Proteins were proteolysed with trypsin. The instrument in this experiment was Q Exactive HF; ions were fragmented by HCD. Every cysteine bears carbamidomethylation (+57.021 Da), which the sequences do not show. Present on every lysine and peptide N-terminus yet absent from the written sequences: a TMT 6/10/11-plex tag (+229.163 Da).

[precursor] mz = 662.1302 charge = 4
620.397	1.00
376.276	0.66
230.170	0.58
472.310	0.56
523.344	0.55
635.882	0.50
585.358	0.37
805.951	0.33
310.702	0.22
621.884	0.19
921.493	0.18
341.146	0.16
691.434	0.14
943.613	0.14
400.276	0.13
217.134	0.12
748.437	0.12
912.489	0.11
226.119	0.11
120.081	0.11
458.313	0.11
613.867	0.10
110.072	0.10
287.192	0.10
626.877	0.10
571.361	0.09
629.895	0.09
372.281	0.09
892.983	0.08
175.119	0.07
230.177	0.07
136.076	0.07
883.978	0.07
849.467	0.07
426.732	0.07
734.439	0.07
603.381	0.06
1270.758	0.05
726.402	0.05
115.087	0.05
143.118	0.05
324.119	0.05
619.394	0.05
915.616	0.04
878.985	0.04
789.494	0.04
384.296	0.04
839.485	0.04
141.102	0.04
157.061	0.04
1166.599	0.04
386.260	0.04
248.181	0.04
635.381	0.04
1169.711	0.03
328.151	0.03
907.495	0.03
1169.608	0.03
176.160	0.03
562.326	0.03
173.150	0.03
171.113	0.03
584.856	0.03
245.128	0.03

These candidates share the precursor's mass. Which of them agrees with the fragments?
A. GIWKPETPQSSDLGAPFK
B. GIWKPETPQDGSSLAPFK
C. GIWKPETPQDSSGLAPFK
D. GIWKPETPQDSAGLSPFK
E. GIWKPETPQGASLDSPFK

Candidate C, GIWKPETPQDSSGLAPFK. Match counts for b and y ions: 15 for A, 16 for B, 18 for C, 15 for D and 13 for E.

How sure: 99%
Ion assignments: y1 at 376.276, y2 at 523.344, y3 at 620.397, y3^2+ at 310.702, y4 at 691.434, b1 at 287.192, b2 at 400.276, b4 at 943.613, b4^2+ at 472.310, b6 at 1169.711, b6^2+ at 585.358, b7 at 1270.758, b7^2+ at 635.882, b9^2+ at 748.437, b10^2+ at 805.951, b11^2+ at 849.467, b12^2+ at 892.983, b13^2+ at 921.493, b7-18^2+ at 626.877, b12-18^2+ at 883.978, b13-18^2+ at 912.489, a2 at 372.281, a4 at 915.616, GL-28 internal at 143.118, GL internal at 171.113, PF-28 internal at 217.134, PQ internal at 226.119, PF internal at 245.128, PET internal at 328.151, PQD internal at 341.146, immonium F at 120.081, cleaved tag at 230.170